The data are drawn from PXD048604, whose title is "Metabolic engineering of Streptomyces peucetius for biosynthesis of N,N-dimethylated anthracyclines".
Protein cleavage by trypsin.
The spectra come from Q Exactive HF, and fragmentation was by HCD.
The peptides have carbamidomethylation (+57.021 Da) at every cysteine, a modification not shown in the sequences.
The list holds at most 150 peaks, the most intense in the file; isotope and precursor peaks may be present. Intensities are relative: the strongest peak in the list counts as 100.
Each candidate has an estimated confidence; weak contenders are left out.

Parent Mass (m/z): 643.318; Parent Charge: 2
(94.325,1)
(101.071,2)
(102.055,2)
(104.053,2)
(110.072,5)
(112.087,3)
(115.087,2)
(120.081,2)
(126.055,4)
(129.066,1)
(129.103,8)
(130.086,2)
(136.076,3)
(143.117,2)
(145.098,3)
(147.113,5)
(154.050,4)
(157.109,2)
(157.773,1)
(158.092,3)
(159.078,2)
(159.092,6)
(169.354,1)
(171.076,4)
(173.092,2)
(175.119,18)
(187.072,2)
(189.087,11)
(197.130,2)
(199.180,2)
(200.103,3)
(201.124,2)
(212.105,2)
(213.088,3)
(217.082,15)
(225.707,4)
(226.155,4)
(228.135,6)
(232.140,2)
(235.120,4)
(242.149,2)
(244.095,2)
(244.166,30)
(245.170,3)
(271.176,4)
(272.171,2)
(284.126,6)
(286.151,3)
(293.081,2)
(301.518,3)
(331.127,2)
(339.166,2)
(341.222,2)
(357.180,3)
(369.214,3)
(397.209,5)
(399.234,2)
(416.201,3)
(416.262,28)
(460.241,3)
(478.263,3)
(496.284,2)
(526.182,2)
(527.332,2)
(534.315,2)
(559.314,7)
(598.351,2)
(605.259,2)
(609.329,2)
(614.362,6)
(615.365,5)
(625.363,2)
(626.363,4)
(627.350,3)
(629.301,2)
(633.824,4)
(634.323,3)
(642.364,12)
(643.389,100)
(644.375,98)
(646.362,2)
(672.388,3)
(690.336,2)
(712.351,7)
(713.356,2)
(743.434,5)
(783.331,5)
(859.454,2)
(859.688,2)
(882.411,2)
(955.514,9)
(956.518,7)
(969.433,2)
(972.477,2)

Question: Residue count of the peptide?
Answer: Residues: 12.

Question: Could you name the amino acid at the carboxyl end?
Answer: K (lysine).

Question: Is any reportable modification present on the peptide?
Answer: The answer is no.

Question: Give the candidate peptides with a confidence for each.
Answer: SENPDAIVTDPK [very strong, 99%]

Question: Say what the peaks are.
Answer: 244.166 (y2), 217.082 (b2), 189.087 (a2), 955.514 (y9), 129.103 (y1-H2O), 956.518 (y9 13C), 559.314 (y5), 284.126 (internal PDA), 147.113 (y1), 397.209 (internal PDAI), 743.434 (y7), 226.155 (y2-H2O), 460.241 (y4), 478.263 (y9²⁺), 672.388 (y6), 245.170 (y2 13C), 526.182 (b5-NH3), 331.127 (b3), 130.086 (y1-NH3), 102.055 (imm(E))

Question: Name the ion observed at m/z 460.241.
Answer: The ion at m/z 460.241 is y4, corresponding to the last 4 residues (TDPK), charge 1+.